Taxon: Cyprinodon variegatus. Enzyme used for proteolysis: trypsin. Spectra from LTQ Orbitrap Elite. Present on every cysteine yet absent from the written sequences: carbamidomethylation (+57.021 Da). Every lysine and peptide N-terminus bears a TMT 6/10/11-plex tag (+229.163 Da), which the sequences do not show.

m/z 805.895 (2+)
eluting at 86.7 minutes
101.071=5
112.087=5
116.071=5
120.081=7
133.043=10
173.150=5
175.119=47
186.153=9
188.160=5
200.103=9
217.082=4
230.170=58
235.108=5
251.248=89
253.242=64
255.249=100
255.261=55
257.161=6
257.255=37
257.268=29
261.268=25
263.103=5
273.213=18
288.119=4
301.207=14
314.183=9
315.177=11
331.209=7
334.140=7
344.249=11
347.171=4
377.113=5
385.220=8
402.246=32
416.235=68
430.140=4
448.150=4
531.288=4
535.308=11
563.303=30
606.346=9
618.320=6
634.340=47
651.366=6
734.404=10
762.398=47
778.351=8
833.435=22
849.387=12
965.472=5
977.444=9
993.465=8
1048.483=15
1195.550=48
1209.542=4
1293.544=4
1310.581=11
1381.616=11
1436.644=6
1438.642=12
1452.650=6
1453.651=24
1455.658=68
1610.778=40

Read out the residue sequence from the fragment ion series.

The precursor at m/z 805.895 with charge 2+ has a neutral mass of 1609.775 Da.

Stepping through the y ions from the C-terminus, beginning from water plus a proton (19.018):
y1 175.119: +156.101 = R
y? 331.209: +156.090 = possibly R, or G + V (order not shown)
y? 402.246: +71.037 = A
y? 531.288: +129.042 = E
y? 618.320: +87.032 = S
y? 778.351: +160.031 = C(+57.02)
y? 849.387: +71.036 = A
y? 977.444: +128.057 = Q
y? 1048.483: +71.039 = A
y? 1195.550: +147.067 = F
y? 1310.581: +115.031 = D
Subtracting the last y ion from MH+: 300.20 = A with the terminal +229.16

b series | from N-terminus | start H+ (1.007):
b1 301.207: +300.200 = A with the terminal +229.16
b2 416.235: +115.028 = D
b3 563.303: +147.068 = F
b4 634.340: +71.037 = A
b5 762.398: +128.058 = Q
b6 833.435: +71.037 = A
b7 993.465: +160.030 = C(+57.02)
b9 1209.542: +216.077 = possibly D + T, or E + S (order not shown)

From these steps alone: ADFAQACSEA[156.090]R.

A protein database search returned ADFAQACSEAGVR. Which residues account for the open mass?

156.090 = GV (calculated 156.090)
Total: 1609.772 Da calculated, 1609.775 Da from the precursor.

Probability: 99%
Explained peaks: y1 (175.119), y3 (331.209), y4 (402.246), y5 (531.288), y6 (618.320), y7 (778.351), y8 (849.387), y9 (977.444), y10 (1048.483), y11 (1195.550), y12 (1310.581), b1 (301.207), b2 (416.235), b3 (563.303), b4 (634.340), b5 (762.398), b6 (833.435), b7 (993.465), b9 (1209.542), y2-17 (257.161), y3-17 (314.183), y4-17 (385.220), y12-17 (1293.544), a1 (273.213), a3 (535.308), a4 (606.346), a5 (734.404), a7 (965.472), precursor (1610.778), internal SEA (288.119), internal DFA (334.140), internal FAQ (347.171), internal CSE (377.113), internal ACSE (448.150), imm Q (101.071), imm R-17 (112.087), imm F (120.081), imm C(cam) (133.043), cleaved tag (230.170)